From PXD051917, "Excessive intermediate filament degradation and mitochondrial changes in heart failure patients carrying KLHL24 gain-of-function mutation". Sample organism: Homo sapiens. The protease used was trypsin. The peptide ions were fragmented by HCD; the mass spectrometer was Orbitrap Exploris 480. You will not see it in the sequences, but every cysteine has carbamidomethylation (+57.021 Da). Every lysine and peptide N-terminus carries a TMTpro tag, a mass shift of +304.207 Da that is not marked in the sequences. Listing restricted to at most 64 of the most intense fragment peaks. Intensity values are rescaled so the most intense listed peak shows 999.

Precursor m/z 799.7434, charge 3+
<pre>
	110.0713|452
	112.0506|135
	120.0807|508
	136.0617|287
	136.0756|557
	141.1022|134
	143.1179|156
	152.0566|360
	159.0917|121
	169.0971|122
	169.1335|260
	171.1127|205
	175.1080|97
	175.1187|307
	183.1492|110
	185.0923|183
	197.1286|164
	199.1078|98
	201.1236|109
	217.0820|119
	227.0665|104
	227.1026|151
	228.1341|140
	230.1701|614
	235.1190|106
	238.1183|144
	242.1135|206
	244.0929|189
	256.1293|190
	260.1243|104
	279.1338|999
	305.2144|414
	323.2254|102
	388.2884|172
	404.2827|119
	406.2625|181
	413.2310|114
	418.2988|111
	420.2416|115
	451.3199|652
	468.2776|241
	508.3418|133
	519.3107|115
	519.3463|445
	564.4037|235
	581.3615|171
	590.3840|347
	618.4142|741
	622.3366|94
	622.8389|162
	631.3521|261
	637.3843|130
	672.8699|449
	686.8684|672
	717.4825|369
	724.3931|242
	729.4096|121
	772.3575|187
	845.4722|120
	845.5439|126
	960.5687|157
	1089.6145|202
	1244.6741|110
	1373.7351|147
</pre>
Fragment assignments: y2 = 279.1338 | b1 = 406.2625 | b2 = 519.3463 | b3 = 618.4142 | b4 = 717.4825 | b5 = 845.5439 | b6 = 960.5687 | b7 = 1089.6145 | PAS-H2O internal = 238.1183 | PAS internal = 256.1293 | Imm-F = 120.0807 | Imm-Y = 136.0756 | cleaved tag = 305.2144
Top hit: TLVVQDEPVGGDTPASFTPY [90%]
PTMs: only the fixed ones
Chemical formula: C102[13C]7H166N22[15N]2O36
Explained intensity: 33%
Bond coverage: 8 of 19
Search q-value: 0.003
Precursor neutral mass: 2396.208 Da
Residues whose order the peaks leave open: P8-T18, P19-Y20